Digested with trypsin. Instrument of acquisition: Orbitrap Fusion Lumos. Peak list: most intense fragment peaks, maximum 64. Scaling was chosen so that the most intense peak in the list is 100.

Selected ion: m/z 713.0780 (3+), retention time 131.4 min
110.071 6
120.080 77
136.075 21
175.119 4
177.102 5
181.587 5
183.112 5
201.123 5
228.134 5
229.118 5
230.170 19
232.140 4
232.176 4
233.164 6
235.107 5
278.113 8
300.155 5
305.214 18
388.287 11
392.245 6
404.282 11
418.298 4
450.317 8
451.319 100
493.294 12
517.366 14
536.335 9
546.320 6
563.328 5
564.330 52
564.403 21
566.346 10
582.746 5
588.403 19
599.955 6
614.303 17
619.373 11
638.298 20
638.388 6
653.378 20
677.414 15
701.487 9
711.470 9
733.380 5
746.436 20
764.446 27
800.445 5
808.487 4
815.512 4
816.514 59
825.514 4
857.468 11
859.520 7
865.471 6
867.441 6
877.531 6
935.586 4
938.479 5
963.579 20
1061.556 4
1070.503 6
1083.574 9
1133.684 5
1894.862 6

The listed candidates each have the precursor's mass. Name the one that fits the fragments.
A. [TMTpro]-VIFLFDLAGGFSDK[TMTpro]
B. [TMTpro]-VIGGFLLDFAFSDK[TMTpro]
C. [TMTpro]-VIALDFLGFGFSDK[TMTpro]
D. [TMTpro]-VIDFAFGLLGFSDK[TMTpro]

The answer is C. Matched b and y ion counts: 7 for A, 6 for B, 13 for C and 7 for D.

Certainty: 0.99
Assigned peaks:
  120.080 immonium F
  201.123 internal LD-28
  229.118 internal LD
  235.107 internal FS
  300.155 internal ALD
  305.214 cleaved tag
  404.282 b1
  451.319 y1
  517.366 b2
  566.346 y2
  588.403 b3
  653.378 y3
  701.487 b4
  800.445 y4
  816.514 b5
  857.468 y5
  935.586 a6
  963.579 b6
  1061.556 y7
  1133.684 b8